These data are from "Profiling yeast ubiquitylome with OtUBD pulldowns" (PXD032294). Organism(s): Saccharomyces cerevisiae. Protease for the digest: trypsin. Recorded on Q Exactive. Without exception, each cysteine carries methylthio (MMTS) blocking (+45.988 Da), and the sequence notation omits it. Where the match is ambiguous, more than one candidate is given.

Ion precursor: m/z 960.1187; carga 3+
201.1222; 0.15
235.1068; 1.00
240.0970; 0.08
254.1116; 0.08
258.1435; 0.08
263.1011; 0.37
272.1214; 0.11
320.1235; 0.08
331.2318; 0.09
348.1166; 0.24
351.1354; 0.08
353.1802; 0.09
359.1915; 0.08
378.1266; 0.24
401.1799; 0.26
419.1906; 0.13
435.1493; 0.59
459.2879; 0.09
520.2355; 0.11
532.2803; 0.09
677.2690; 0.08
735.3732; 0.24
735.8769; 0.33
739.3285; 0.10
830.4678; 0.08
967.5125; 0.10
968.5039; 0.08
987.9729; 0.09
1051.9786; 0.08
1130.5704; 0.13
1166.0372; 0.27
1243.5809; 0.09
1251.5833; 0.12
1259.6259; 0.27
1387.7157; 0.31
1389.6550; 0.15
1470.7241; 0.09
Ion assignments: 331.2318 = y(3), 459.2879 = y(4), 830.4678 = y(7), 967.5125 = y(8), 1130.5704 = y(9), 1259.6259 = y(10), 1387.7157 = y(11), 1051.9786 = y(17)++, 1166.0372 = y(19)++, 263.1011 = b(2), 378.1266 = b(3), 435.1493 = b(4), 677.2690 = b(6), 735.3732 = y(12)-NH3++, 235.1068 = a(2), 258.1435 = KE internal, 320.1235 = FDG internal, 735.8769 = y(12)-NH3++ 13C
Rank 1: DFDGIEVEDEENVKEYHEIEQAIK - 90%
Modifications: none | Formula: C125H188N30O48 | Mass error: +5.2 ppm | Explained intensity: 67% | Bond coverage: 13 of 23 | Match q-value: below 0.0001 | Protein: ATP-dependent RNA helicase DOB1 (MTR4, P47047) | Organism: Saccharomyces cerevisiae